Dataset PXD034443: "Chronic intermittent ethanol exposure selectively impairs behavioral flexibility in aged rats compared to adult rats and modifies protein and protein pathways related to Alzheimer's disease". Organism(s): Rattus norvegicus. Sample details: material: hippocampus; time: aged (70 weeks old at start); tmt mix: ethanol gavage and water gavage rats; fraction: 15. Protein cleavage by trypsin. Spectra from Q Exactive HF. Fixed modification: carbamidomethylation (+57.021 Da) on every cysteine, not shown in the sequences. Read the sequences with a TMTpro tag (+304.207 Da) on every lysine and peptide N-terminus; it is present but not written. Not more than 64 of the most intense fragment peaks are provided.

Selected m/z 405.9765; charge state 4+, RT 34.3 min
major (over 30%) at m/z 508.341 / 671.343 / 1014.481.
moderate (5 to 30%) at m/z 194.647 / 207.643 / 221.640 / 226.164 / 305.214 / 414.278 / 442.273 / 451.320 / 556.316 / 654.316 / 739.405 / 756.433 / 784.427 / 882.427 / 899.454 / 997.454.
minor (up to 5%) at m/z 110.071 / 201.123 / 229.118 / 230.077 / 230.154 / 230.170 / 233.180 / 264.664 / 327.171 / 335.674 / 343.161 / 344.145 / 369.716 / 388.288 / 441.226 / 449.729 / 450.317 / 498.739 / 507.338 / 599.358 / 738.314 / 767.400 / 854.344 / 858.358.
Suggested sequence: HNDLDDVGK (confidence 99%)
Chemical formula: C57[13C]14H115N15[15N]4O23 | Precursor error: +0.3 ppm | Protein: Alanine--tRNA ligase, cytoplasmic (Aars1, P50475) | Position in protein: 82-90 | Taxon: Rattus norvegicus | Observed mass: 1619.877 Da | Order not shown by the fragments: none
Identified fragments: 110.071 (imm. H), 201.123 (internal-DL-CO), 221.640 (b1^2+), 226.164 (y1^2+), 229.118 (internal-DL), 230.077 (internal-ND), 305.214 (whole tag), 327.171 (b3-H2O^2+), 343.161 (internal-NDL), 344.145 (internal-DLD), 414.278 (a1), 441.226 (b5-H2O^2+), 442.273 (b1), 451.320 (y1), 498.739 (b6-H2O^2+), 508.341 (y2), 556.316 (b2), 654.316 (b3-NH3), 671.343 (b3), 756.433 (a4), 767.400 (b4-NH3), 784.427 (b4), 882.427 (b5-NH3), 899.454 (b5), 997.454 (b6-NH3), 1014.481 (b6)